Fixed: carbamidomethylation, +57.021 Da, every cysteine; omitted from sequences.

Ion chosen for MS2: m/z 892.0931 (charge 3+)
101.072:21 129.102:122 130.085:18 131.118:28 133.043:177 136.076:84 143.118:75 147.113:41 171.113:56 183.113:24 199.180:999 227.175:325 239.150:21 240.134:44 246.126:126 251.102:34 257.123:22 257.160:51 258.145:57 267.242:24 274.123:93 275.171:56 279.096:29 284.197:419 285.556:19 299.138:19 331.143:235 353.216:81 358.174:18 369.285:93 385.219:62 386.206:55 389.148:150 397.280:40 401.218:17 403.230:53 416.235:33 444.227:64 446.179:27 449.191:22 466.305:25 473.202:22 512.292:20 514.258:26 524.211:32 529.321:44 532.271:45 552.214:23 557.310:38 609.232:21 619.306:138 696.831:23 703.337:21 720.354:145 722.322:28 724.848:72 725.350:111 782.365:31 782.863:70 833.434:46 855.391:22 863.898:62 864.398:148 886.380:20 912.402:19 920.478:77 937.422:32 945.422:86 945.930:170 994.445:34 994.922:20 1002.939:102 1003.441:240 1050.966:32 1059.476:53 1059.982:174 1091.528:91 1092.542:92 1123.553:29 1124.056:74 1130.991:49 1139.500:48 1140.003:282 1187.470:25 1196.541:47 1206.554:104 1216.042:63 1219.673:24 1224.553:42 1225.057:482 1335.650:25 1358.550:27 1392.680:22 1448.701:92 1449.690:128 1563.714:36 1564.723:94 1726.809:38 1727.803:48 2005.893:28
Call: LIGLCIDYYDGGKDGNSLTSEQQK - near certain, 99%
Modified residues: only the fixed ones
Precursor mass error: -0.7 ppm
Matched intensity: 69%
Bonds covered: 19 of 23
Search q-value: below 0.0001
Source protein: Lysophospholipid acyltransferase 5 (Lpcat3, Q91V01)
Taxon: Mus musculus
Residues the ladder does not order: G11-K13, G15-N16
Matched peaks: 199.180 = a2, 284.197 = b3, 227.175 = b2, 1003.441 = y18++ 13C, 331.143 = int GLC, 133.043 = immonium C(cam), 945.930 = y17++ 13C, 389.148 = int CID, 720.354 = y6, 619.306 = y5, 246.126 = int LC-CO, 129.102 = y1-H2O, 725.350 = y14++ 13C, 1206.554 = y11, 1002.939 = y18++, 369.285 = a4, 274.123 = int LC, 1448.701 = y14, 1091.528 = y10, 945.422 = y17++, 136.076 = immonium Y, 920.478 = y8, 143.118 = int IG-CO, 724.848 = y14++, 444.227 = int IGLC, 1216.042 = y22-NH3++, 385.219 = y3-H2O, 863.898 = y16++, 258.145 = y2-NH3, 275.171 = y2, 171.113 = int IG, 386.206 = y3-NH3, 403.230 = y3, 1059.476 = y19++, 257.160 = y2-H2O, 1130.991 = y20-NH3++, 1139.500 = y20++, 833.434 = y7, 532.271 = y4, 1224.553 = y22++, 147.113 = y1, 397.280 = b4, 557.310 = b5, 1563.714 = y15, 251.102 = int DY-CO, 1050.966 = y19-NH3++, 782.365 = y15++, 279.096 = int DY, 514.258 = y4-H2O, 552.214 = int CIDY, 257.123 = int QQ, 855.391 = y16-NH3++, 101.072 = immonium Q, 358.174 = int DGGK, 130.085 = y1-NH3

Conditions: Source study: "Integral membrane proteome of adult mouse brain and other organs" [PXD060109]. Derived from Mus musculus. Sample conditions: genotype: wild type; material: intestine; extract: integral membrane fraction (carbonate-extracted); time: adult. Peptides were produced with trypsin as the protease.